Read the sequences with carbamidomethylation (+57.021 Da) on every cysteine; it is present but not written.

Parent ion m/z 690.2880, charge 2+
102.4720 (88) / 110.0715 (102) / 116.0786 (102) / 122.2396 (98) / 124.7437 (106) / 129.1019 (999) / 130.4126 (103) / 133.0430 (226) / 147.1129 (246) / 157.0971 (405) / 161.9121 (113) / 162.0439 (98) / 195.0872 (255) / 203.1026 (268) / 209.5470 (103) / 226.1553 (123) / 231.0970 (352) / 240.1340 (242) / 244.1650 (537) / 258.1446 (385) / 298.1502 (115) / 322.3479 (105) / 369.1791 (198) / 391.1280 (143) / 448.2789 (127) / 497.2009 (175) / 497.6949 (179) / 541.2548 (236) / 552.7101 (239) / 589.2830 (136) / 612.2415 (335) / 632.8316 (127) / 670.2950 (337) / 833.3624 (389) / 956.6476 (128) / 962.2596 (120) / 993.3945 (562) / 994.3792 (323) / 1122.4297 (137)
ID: GVTECYECHPK
Posterior probability: 0.99
Modified residues: only the fixed ones
Elemental formula: C57H86N16O20S2
Precursor error: -2.3 ppm
Intensity explained: 73%
Bonds covered: 8 of 10
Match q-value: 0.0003
Measured neutral mass: 1378.561 Da
Marked peaks:
- Imm-H, 110.0715
- a2, 129.1019
- Imm-C(cam), 133.0430
- y1, 147.1129
- b2, 157.0971
- internal-TE-CO, 203.1026
- y2-H2O, 226.1553
- internal-TE, 231.0970
- b3-H2O, 240.1340
- y2, 244.1650
- b3, 258.1446
- b4-H2O, 369.1791
- internal-TEC, 391.1280
- y7 2+, 497.2009
- y4, 541.2548
- y8-H2O 2+, 552.7101
- y9 2+, 612.2415
- y5, 670.2950
- y6, 833.3624
- y7, 993.3945
- y8, 1122.4297

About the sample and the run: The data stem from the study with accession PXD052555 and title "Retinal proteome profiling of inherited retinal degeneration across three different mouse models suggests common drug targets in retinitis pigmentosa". The specimen is from Mus musculus. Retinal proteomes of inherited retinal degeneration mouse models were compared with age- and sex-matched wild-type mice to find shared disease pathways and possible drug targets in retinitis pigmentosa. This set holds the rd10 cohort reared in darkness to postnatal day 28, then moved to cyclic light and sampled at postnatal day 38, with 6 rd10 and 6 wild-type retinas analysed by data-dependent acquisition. The sample: material: retina; genotype: wild type; health: healthy; time: postnatal day 38; setting: dark rearing to postnatal day 28, then cyclic light rearing for 9 days; sex: female. enzyme=trypsin. MS instrument: Q Exactive | fragmentation: HCD.